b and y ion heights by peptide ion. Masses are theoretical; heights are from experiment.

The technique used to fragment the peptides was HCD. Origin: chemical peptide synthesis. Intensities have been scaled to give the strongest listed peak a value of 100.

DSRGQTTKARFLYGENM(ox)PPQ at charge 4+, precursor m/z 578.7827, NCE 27
147.08 <5.9> <y1>
244.13 <28.6> <y2>
341.18 <67.7> <y3>
570.96 <11.6> <b15+++>
608.97 <92.9> <b16+++>
651.99 <12.1> <y17+++>
657.98 <100.0> <b17+++>
681.37 <5.0> <b12++>
690.33 <3.5> <b18+++>
762.90 <4.0> <b13++>
855.93 <7.6> <b15++>
912.95 <37.6> <b16++>
986.47 <5.8> <b17++>

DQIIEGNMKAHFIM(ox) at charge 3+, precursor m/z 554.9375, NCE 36
166.05 <35.4> <y1>
244.09 <100.0> <b2>
279.14 <8.8> <y2>
357.18 <10.8> <b3>
426.21 <2.2> <y3>
447.22 <1.0> <y7++>
470.26 <0.9> <b4>
504.24 <1.8> <y8++>
515.26 <1.3> <b9++>
532.75 <8.4> <y9++>
563.26 <2.1> <y4>
597.28 <10.8> <y10++>
619.30 <0.8> <b11++>
634.30 <2.1> <y5>
653.82 <12.8> <y11++>
656.33 <0.8> <b6>
710.36 <4.5> <y12++>
762.40 <1.7> <y6>
893.44 <1.8> <y7>
1007.48 <0.9> <y8>
1029.50 <1.0> <b9>
1064.50 <3.4> <y9>
1193.54 <3.6> <y10>

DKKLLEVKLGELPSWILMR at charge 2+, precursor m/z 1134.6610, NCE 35
175.12 <100.0> <y1>
244.13 <40.6> <b2>
306.16 <11.2> <y2>
372.22 <32.6> <b3>
419.24 <18.8> <y3>
485.31 <78.5> <b4>
532.33 <15.1> <y4>
598.39 <30.8> <b5>
718.41 <6.8> <y5>
721.91 <10.0> <y12++>
727.43 <30.3> <b6>
826.50 <28.1> <b7>
902.49 <77.5> <y7>
1015.58 <54.0> <y8>
1067.68 <13.6> <b9>
1144.62 <19.1> <y9>

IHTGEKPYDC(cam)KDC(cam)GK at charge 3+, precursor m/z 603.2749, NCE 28
204.13 <1.1> <y2>
251.15 <40.3> <b2>
352.20 <4.8> <b3>
364.16 <8.0> <y3>
384.16 <6.6> <y6++>
441.68 <1.4> <y7++>
463.74 <1.1> <b8++>
479.19 <2.9> <y4>
521.25 <2.1> <b9++>
538.26 <1.5> <b5>
571.73 <5.5> <y9++>
607.29 <1.2> <y5>
635.78 <2.8> <y10++>
722.83 <3.2> <b12++>
728.81 <14.4> <y12++>
767.32 <5.1> <y6>
779.34 <100.0> <y13++>
831.36 <1.7> <b14++>
847.87 <3.5> <y14++>
882.34 <1.5> <y7>
1041.50 <1.7> <b9>
1045.41 <1.6> <y8>
1142.46 <7.6> <y9>